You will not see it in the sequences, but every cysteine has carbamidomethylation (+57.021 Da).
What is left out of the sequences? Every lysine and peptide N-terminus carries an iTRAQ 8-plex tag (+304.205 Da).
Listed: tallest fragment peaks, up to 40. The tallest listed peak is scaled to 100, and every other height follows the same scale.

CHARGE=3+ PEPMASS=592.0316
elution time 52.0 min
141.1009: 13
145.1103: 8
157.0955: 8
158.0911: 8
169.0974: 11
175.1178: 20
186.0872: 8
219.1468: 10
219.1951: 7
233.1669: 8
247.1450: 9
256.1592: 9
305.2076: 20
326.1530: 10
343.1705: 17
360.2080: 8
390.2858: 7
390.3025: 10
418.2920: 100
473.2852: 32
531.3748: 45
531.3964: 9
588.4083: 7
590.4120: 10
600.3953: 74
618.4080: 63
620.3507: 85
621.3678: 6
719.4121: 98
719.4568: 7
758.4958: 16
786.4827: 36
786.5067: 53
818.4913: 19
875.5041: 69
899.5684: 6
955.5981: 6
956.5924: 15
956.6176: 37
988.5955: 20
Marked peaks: 418.29 [b1] | 719.41 [y6] | 620.35 [y5] | 600.40 [b3-18] | 875.50 [y8] | 618.41 [b3] | 786.51 [b5] | 531.37 [b2] | 956.62 [b7] | 473.29 [y4] | 175.12 [y1] | 988.60 [y9] | 818.49 [y7] | 343.17 [y3-17] | 141.10 [internal PA-28] | 169.10 [internal PA] | 390.30 [a1] | 590.41 [a3] | 158.09 [y1-17] | 360.21 [y6^2] | 157.10 [internal GV] | 186.09 [internal NA] | 899.57 [b6]
Suggested sequence: LLSPALGVVFLNAR
How sure: secure
Modifications: only the fixed ones; Molecular formula: C76[13C]7H140N21[15N]O20; Calculated monoisotopic mass: 1773.0819 Da; Error: -5.1 ppm; Cleavages seen: 10 of 13; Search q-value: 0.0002; Protein: Microtubule-associated protein 1S (Map1s, Q8C052); Protein positions: 322-335; Species: Mus musculus

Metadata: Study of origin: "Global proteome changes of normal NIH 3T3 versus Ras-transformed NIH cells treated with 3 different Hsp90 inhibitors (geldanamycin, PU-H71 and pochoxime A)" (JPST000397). The sample originates from Mus musculus. Sample conditions: material: cultured fibroblast cells; time: 24 h treatment; medium: DMEM with 10% fetal bovine serum; mixed in run: normal NIH-3T3 and Ras-transformed NIH-3T3 cells treated with vehicle (DMSO), geldanamycin, PU-H71 or pochoxime A. Proteolytic enzyme: trypsin. Data acquired on TripleTOF 5600.